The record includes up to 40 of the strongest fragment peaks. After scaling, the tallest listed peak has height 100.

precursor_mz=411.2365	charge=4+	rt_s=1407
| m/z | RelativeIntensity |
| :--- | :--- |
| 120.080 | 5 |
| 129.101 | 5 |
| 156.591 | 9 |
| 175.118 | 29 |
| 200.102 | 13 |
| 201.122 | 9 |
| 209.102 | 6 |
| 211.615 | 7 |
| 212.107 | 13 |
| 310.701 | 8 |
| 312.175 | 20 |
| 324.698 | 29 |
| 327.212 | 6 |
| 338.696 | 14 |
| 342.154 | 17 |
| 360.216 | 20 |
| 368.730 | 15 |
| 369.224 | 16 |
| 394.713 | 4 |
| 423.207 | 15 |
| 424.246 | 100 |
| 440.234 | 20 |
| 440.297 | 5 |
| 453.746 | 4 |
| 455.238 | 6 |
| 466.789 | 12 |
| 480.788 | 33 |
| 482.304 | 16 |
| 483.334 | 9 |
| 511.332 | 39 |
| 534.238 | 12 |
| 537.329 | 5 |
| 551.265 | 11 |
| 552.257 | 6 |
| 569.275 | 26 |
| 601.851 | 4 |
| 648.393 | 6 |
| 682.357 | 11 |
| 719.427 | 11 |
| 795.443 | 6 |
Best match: (+57.02)-RIIAHAQLLEQHR
Probability correct: 0.70
Observed mass: 1640.917 Da
Identified fragments: y1 = 175.118, y2 = 312.175, y2++ = 156.591, y3 = 440.234, y4 = 569.275, y5 = 682.357, y6 = 795.443, b2 = 327.212, b3 = 440.297, b4 = 511.332, b5 = 648.393, b5++ = 324.698, b6 = 719.427, b6++ = 360.216, b7++ = 424.246, b8++ = 480.788, b9++ = 537.329, b10++ = 601.851, y3-NH3 = 423.207, y3-NH3++ = 212.107, y4-H2O = 551.265, a4 = 483.334, AQ internal = 200.102, AH internal = 209.102

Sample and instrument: Species sampled: Homo sapiens. Recorded for this sample: strain: HepG2; material: cell lysate; genotype: stable expression of FLAG-tagged CAD; treatment: pull-down with bait FLAG-CAD; extract: anti-FLAG M2 affinity purification, on-bead tryptic digest. The protease here was trypsin. The instrument in this experiment was Q Exactive; ions were fragmented by HCD.